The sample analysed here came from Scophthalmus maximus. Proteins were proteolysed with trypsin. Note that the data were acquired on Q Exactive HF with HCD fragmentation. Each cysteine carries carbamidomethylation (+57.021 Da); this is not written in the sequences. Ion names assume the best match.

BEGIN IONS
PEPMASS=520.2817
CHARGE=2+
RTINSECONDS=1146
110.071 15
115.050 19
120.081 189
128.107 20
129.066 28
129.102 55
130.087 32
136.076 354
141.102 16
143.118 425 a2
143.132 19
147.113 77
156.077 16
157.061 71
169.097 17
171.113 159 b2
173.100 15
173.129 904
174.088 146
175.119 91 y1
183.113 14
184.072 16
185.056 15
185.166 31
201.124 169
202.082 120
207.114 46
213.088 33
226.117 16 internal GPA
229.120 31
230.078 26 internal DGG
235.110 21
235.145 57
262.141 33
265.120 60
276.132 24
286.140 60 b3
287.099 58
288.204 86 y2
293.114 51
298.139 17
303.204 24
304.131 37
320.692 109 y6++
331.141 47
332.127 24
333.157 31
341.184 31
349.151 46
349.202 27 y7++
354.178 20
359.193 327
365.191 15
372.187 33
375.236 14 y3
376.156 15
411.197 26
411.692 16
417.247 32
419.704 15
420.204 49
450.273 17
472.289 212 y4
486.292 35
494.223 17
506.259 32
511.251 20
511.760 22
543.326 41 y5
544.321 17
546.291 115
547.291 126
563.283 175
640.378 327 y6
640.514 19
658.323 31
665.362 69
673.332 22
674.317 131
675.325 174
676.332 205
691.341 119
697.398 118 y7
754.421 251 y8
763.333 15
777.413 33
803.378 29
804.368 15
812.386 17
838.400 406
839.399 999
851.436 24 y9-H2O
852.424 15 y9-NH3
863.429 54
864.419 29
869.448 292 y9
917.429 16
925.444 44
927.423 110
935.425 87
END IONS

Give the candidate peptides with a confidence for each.
GLDGGPAPSLR [99%]